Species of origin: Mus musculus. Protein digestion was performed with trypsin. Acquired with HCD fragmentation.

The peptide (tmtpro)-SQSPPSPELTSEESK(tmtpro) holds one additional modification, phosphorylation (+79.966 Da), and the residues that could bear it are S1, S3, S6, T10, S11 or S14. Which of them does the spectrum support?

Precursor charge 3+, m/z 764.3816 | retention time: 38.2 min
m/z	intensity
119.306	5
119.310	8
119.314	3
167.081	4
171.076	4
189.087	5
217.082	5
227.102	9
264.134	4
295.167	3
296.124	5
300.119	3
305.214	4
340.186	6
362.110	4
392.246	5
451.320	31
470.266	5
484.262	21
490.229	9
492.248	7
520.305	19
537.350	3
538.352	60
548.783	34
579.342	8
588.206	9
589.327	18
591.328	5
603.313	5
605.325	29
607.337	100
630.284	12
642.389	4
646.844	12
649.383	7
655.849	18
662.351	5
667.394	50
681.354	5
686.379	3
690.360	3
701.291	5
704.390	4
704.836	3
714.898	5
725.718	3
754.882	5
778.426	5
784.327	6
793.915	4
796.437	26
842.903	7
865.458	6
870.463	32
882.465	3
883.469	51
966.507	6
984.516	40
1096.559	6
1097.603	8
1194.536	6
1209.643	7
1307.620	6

Modified at S6: (tmtpro)-SQSPPS(ph)PELTSEESK(tmtpro). The observation of b3 at 607.337, b4 at 704.390 and y12^2 at 842.903 is consistent with S6 and inconsistent with S3. Supporting ion data: y6 at 984.516, y7 at 1097.603 and b8 at 1194.536. Fit: S6, not T10. b2 at 520.305, b3 at 607.337 and y12^2 at 842.903: consistent with S6, not with S1.

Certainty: secure
Labelled peaks:
mz,ion
451.320,y1
538.352,y2
667.394,y3
796.437,y4
883.469,y5
984.516,y6
1097.603,y7
662.351,y9^2
842.903,y12^2
392.246,b1
520.305,b2
607.337,b3
704.390,b4
1194.536,b8
1307.620,b9
649.383,y3-H2O
778.426,y4-H2O
865.458,y5-H2O
966.507,y6-H2O
793.915,y12-H3PO4^2
589.327,b3-H2O
686.379,b4-H2O
870.463,b6-H3PO4
1096.559,b8-H3PO4
1209.643,b9-H3PO4
579.342,a3
171.076,internal TS-H2O
189.087,internal TS
217.082,internal SE
227.102,internal PE
340.186,internal PEL
362.110,internal PPS(ph)
588.206,internal PPS(ph)PE
701.291,internal PPS(ph)PEL
305.214,whole tag